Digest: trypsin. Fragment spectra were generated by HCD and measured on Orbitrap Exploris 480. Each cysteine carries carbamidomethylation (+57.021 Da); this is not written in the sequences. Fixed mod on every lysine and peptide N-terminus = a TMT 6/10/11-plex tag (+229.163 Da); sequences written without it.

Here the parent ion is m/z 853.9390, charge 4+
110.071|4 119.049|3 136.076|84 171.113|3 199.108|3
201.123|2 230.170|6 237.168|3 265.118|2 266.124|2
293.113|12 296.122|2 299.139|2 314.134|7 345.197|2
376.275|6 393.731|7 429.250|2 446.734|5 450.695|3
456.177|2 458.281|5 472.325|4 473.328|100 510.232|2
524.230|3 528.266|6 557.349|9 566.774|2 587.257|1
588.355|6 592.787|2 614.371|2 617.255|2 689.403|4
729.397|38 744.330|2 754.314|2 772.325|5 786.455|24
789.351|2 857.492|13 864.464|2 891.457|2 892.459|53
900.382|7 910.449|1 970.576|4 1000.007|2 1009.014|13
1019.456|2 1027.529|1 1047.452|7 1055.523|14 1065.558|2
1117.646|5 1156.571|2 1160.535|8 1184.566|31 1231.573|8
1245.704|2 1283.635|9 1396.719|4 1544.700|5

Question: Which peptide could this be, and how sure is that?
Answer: DIVGDYYEVLPTDYGTHQFIAPTDPK
Confidence in the match: very strong

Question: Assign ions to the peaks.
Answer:
- imm. H, 110.071
- imm. Y, 136.076
- int PT-CO, 171.113
- int PT, 199.108
- tag ion, 230.170
- y(2)++, 237.168
- int YE-CO, 265.118
- int HQ, 266.124
- int YE, 293.113
- int PTD-H2O, 296.122
- int PTD, 314.134
- b(1), 345.197
- y(1), 376.275
- y(5)++, 393.731
- y(6)++, 429.250
- int YYE, 456.177
- b(2), 458.281
- y(2), 473.328
- b(3), 557.349
- y(3), 588.355
- b(4), 614.371
- y(4), 689.403
- b(5), 729.397
- y(5), 786.455
- y(6), 857.492
- a(6), 864.464
- b(6), 892.459
- y(7), 970.576
- y(16)-H2O++, 1000.007
- y(16)++, 1009.014
- a(7), 1027.529
- b(7), 1055.523
- y(17)++, 1065.558
- y(8), 1117.646
- a(8), 1156.571
- b(8), 1184.566
- y(9), 1245.704
- b(9), 1283.635
- b(10), 1396.719